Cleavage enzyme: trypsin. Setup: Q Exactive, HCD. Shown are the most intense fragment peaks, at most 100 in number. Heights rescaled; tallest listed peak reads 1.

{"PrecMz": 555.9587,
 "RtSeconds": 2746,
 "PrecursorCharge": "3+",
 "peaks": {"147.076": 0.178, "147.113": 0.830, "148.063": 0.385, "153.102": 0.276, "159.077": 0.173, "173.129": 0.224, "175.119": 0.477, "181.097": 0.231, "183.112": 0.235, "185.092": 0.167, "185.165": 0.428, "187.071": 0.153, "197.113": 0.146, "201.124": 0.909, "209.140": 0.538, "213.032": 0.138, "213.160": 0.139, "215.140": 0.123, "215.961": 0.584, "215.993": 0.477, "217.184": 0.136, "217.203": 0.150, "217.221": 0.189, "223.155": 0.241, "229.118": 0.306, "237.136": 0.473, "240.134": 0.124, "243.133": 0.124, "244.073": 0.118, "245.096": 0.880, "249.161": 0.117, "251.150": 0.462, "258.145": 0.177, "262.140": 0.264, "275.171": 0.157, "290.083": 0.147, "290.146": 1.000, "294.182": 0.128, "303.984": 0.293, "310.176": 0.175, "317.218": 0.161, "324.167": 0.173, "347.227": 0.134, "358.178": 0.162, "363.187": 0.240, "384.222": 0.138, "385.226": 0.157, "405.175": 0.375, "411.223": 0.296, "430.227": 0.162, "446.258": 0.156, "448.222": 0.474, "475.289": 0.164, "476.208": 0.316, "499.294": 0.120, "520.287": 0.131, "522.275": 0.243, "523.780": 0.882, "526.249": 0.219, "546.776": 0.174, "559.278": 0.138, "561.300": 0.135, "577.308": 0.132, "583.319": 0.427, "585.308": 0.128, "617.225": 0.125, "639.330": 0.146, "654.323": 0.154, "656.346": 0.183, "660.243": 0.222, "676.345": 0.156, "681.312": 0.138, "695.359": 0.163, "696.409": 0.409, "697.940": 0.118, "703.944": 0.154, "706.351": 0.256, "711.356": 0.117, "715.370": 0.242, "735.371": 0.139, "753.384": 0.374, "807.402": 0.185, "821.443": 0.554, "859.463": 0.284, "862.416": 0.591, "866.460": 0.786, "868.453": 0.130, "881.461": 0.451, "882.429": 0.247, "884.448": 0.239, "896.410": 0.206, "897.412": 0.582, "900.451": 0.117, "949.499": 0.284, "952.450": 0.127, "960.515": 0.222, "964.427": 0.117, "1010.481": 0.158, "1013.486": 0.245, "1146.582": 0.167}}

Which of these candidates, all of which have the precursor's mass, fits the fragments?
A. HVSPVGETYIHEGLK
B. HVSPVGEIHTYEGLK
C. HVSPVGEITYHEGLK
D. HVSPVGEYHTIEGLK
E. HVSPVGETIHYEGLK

A, peptide HVSPVGETYIHEGLK. Per candidate, the matched b and y ions number 15 for A, 11 for B, 12 for C, 11 for D and 13 for E.

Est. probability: 0.99
Fragment ions: 147.11 y1, 209.14 a2, 237.14 b2, 317.22 y3, 324.17 b3, 446.26 y4, 520.29 b5, 577.31 b6, 583.32 y5, 696.41 y6, 706.35 b7, 715.37 y13²⁺, 807.40 b8, 859.46 y7, 952.45 b9-H2O, 960.52 y8, 1146.58 y10